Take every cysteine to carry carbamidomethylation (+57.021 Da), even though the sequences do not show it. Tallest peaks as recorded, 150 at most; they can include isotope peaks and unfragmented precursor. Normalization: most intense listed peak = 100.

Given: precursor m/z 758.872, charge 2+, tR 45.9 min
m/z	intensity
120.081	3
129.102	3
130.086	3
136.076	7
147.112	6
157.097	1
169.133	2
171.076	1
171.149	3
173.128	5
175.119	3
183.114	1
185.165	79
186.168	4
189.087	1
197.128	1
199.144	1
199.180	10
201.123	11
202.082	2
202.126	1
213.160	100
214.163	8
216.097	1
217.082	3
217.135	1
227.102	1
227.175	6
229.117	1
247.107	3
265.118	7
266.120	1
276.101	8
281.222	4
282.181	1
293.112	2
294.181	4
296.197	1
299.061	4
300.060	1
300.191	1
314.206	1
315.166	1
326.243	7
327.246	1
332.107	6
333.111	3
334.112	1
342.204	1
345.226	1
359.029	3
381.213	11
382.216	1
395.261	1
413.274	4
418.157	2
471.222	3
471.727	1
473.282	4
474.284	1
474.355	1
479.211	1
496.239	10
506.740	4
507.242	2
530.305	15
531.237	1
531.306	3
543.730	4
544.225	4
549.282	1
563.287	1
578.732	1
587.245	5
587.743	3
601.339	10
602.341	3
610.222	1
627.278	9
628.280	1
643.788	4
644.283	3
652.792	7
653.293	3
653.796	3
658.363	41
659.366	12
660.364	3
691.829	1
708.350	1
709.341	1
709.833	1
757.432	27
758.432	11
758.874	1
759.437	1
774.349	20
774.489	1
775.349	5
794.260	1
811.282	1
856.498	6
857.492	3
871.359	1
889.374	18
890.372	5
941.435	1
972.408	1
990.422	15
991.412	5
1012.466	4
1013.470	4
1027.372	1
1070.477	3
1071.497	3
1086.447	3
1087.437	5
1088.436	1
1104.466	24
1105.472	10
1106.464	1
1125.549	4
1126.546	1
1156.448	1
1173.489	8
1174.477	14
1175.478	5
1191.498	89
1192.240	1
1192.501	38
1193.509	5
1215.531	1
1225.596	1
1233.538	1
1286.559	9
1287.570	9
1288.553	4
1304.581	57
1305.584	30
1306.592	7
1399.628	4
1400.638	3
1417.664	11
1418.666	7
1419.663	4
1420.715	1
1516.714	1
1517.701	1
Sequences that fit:
1. VLISNTDFMDSFK (99%)
Mods: none
Chemical formula: C68H105N15O22S
Calculated monoisotopic mass: 1515.7279 Da
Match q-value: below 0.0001
Organism: Nezara viridula
Interpreted peaks: y1 147.11, y2 294.18, y3 381.21, y4 496.24, y5 627.28, y6 774.35, y7 889.37, y8 990.42, y9 1104.47, y10 1191.50, y11 1304.58, y11++ 652.79, y12 1417.66, y12++ 709.34, b2 213.16, b3 326.24, b4 413.27, y1-H2O 129.10, y1-NH3 130.09, y4-NH3 479.21, y7-H2O 871.36, y8-H2O 972.41, y9-H2O 1086.45, y9-NH3 1087.44, y9-H2O++ 543.73, y9-NH3++ 544.23, y10-H2O 1173.49, y10-NH3 1174.48, y10-H2O++ 587.25, y11-H2O 1286.56, y11-H2O++ 643.79, b4-H2O 395.26, a2 185.17, prec++ 758.87, IS-CO internal 173.13, IS-H2O internal 183.11, TD-CO internal 189.09, LI-CO internal 199.18, IS internal 201.12, SN internal 202.08, NT internal 216.10, TD internal 217.08, LI internal 227.18, LIS-H2O internal 296.20, LIS internal 314.21, ISN internal 315.17, SNTD internal 418.16, immonium F 120.08, a2 13C 186.17, IS internal 13C 202.13, b2 13C 214.16, b3 13C 327.25, y3 13C 382.22, y10-H2O++ 13C 587.74, y5 13C 628.28, y11++ 13C 653.29, y11++ 13C2 653.80, y6 13C 775.35, y7 13C 890.37, y9-NH3 13C 1088.44, y9 13C 1105.47, y10-NH3 13C 1175.48, y10 13C 1192.50, y10 13C2 1193.51, y11-H2O 13C 1287.57, y11 13C 1305.58, y11 13C2 1306.59, y12 13C 1418.67, y12 13C2 1419.66
Likely interfering peptide: EYPVIDHTYDALVVGAGGAGLR, charge 3, m/z 758.39; its peaks: y1 175.12, b2 293.11, y3 345.23, y5 473.28, y6 530.31, y7 601.34, y8 658.36, y9 757.43, y10 856.50, b10 1233.54

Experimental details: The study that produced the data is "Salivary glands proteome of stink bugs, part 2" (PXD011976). The sample under study is from Nezara viridula. Conditions of this sample: material: salivary glands; sex and stage: mature female; extract: soluble protein extract, trypsin digest. Protein digestion was performed with trypsin. Mass spectrometer: Q Exactive Plus.